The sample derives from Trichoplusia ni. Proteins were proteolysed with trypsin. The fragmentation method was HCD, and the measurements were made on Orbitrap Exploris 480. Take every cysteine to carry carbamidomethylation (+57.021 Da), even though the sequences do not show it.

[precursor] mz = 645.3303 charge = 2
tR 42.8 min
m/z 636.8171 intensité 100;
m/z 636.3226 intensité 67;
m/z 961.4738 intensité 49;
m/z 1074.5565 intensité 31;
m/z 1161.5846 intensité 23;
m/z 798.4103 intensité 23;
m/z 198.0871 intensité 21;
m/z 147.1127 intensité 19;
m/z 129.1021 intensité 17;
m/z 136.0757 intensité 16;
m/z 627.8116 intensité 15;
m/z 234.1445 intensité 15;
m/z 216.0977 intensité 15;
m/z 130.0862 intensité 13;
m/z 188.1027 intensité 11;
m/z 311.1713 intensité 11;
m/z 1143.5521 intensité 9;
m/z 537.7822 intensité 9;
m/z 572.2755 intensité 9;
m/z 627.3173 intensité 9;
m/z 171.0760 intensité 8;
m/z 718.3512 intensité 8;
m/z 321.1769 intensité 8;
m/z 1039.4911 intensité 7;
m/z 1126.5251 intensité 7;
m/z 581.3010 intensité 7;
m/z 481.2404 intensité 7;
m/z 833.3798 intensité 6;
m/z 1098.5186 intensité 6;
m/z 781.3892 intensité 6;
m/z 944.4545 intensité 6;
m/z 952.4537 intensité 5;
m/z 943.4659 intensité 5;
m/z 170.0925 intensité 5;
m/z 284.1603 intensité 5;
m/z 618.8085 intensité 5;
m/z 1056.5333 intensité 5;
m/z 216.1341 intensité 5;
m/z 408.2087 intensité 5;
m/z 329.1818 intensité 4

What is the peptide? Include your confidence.
QSIYSRFSSSK (99%)

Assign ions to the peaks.
y1-18 (129.1021), y1-17 (130.0862), Y immonium (136.0757), y1 (147.1127), a2 (188.1027), b2-18 (198.0871), b2 (216.0977), y2-18 (216.1341), y2 (234.1445), b3-18 (311.1713), y3 (321.1769), b3 (329.1818), y4 (408.2087), y8^2 (481.2404), y9^2 (537.7822), b10^2 (572.2755), y10^2 (581.3010), precursor-18^2 (636.3226), precursor-17^2 (636.8171), b6-17 (718.3512), y7-17 (781.3892), y7 (798.4103), y8-18 (943.4659), y8-17 (944.4545), b8-17 (952.4537), y8 (961.4738), b9-17 (1039.4911), y9 (1074.5565), b10-17 (1126.5251), b10 (1143.5521), y10 (1161.5846)

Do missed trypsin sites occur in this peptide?
1 altogether: after R6.